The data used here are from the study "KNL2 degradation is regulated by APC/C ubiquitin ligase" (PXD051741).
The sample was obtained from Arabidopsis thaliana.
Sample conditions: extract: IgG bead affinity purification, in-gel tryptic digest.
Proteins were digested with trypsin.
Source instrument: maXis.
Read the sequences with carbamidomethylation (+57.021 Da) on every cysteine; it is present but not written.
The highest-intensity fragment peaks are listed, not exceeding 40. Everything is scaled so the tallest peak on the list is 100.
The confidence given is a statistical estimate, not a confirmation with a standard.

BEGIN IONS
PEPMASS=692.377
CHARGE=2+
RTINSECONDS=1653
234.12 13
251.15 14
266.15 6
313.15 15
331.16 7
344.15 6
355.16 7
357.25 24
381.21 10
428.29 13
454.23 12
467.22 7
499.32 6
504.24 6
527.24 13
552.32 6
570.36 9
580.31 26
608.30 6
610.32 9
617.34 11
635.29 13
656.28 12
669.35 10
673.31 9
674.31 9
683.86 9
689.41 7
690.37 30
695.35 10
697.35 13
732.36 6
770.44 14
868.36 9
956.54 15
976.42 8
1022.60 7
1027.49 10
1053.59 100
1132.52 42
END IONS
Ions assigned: 313.15 b3-H2O; 331.16 b3; 357.25 y3; 428.29 y4; 499.32 y5; 570.36 y6; 610.32 b13-H2O²⁺; 683.86 precursor-NH3²⁺; 770.44 y8; 956.54 y10; 1053.59 y11
Top hit: DSKPSVAEAAAPLK
Confidence in the match: 99%
PTMs: none
Calculated monoisotopic mass: 1382.7405 Da
Bond coverage: 7 of 13
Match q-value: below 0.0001
Residues the ladder does not order: D1-K3, S5-V6, A7-E8, P12-K14